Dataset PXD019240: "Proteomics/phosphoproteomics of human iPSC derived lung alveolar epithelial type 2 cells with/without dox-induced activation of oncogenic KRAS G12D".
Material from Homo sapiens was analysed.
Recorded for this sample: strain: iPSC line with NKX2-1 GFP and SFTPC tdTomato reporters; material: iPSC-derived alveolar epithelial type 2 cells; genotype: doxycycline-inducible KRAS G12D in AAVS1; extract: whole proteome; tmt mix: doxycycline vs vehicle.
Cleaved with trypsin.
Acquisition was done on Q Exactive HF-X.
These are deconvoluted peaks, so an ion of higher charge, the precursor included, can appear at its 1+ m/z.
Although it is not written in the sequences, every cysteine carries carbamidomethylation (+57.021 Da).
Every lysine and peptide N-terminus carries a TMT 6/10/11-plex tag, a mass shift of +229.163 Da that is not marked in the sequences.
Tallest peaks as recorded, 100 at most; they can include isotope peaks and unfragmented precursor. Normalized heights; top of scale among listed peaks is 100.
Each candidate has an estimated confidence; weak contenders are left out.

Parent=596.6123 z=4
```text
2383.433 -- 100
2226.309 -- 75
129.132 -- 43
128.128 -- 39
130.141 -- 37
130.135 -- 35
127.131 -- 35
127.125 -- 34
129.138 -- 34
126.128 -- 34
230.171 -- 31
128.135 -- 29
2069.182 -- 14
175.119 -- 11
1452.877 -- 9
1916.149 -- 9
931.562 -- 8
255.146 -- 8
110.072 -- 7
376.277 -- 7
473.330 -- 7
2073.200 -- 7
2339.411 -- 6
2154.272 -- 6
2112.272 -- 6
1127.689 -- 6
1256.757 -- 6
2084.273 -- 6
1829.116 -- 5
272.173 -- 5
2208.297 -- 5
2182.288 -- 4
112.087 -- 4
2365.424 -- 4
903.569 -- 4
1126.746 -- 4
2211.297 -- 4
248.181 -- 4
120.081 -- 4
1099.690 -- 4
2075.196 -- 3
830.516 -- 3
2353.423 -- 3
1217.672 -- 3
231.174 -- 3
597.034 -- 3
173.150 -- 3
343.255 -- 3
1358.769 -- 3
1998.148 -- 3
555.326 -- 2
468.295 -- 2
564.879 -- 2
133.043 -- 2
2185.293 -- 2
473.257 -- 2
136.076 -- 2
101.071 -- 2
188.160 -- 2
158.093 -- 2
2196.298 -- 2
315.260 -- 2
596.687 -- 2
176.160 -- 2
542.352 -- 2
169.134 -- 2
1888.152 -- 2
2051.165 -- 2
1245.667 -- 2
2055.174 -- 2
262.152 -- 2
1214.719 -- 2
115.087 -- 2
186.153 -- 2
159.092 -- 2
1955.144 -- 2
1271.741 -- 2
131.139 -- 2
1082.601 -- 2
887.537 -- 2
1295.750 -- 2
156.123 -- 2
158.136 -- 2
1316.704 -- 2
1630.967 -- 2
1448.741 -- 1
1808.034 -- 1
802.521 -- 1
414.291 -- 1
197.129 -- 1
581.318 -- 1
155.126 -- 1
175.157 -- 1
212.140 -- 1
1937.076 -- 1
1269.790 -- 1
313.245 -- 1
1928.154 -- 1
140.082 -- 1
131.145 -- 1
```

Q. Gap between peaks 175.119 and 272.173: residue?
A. Measured gap 97.054 versus residue mass 97.053: a match to proline (P).

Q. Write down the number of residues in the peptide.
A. It has 17 residues.

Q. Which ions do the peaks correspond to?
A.
2383.433 → precursor
129.132 → tag reporter
128.128 → tag reporter
130.141 → tag reporter
130.135 → tag reporter
127.131 → tag reporter
127.125 → tag reporter
129.138 → tag reporter
126.128 → tag reporter
230.171 → whole tag
128.135 → tag reporter
175.119 → y1
1452.877 → y12
1916.149 → b13
931.562 → b5
255.146 → y2-NH3
2112.272 → b15
1127.689 → b7
1256.757 → y10
2084.273 → a15
1829.116 → b12
272.173 → y2
112.087 → imm. R-NH3
903.569 → a5
1099.690 → a7
830.516 → b4
231.174 → whole tag isotope
1358.769 → b10
555.326 → y5
468.295 → y4
473.257 → b3
158.093 → y1-NH3
1888.152 → a13
1214.719 → b8
1271.741 → b9
131.139 → tag reporter
802.521 → a4
131.145 → tag reporter

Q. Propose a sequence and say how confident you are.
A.
1. GGEKTPVSGSLKSPVPR, high